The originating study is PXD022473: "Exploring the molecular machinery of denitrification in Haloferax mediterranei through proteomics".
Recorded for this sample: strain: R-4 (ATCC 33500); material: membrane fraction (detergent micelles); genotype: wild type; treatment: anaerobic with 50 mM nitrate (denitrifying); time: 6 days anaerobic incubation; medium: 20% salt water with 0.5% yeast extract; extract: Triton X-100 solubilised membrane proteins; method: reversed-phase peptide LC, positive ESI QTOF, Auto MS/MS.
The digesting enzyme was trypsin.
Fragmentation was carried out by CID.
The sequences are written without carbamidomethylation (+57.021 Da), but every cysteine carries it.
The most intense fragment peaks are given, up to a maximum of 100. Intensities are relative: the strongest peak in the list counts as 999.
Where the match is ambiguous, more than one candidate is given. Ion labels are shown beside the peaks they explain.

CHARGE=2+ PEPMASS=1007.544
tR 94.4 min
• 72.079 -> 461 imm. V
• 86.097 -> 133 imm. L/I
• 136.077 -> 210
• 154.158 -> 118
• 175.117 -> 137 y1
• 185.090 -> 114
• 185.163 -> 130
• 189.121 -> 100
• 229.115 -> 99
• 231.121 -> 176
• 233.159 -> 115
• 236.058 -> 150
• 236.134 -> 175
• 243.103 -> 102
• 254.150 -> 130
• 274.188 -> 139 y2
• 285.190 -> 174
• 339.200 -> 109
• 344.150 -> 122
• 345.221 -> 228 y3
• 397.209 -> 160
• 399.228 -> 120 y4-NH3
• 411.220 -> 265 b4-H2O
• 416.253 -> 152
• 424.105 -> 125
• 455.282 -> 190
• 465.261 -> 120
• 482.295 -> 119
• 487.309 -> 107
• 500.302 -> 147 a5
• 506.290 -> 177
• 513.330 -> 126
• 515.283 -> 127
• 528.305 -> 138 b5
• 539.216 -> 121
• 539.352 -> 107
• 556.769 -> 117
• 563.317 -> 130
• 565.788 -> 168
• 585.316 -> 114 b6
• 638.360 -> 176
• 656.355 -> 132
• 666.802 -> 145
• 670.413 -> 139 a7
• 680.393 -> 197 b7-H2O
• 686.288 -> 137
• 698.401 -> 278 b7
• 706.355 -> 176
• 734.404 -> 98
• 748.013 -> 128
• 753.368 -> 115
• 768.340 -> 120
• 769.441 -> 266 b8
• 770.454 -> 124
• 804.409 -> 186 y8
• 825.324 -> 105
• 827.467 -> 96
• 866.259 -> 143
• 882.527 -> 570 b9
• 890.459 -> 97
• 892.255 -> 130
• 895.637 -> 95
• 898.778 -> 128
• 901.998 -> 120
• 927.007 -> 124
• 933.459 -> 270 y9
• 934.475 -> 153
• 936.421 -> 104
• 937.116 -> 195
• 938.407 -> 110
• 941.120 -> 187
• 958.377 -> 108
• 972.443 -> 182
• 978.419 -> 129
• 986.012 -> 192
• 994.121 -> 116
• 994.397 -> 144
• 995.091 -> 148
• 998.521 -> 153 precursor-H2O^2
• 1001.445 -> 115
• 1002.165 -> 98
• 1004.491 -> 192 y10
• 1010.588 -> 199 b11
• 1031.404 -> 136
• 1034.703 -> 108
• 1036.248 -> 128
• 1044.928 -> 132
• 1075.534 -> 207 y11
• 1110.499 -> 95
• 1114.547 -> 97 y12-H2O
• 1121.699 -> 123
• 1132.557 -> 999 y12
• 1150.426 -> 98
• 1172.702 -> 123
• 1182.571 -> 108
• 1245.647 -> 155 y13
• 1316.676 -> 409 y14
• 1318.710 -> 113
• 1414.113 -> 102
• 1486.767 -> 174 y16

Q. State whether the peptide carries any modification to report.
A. No, nothing to report.

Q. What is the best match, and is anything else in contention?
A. LLDSVGIALGAAESETAAAVR
Chance of being right: 0.99

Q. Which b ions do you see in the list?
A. b5, b6, b7, b8, b9 and b11.

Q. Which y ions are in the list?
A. y1, y2, y3, y8, y9, y10, y11, y12, y13, y14 and y16.

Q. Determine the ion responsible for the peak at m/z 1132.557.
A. The peak at m/z 1132.557 is the ion y12, which here means the last 12 residues (GAAESETAAAVR), charge 1+.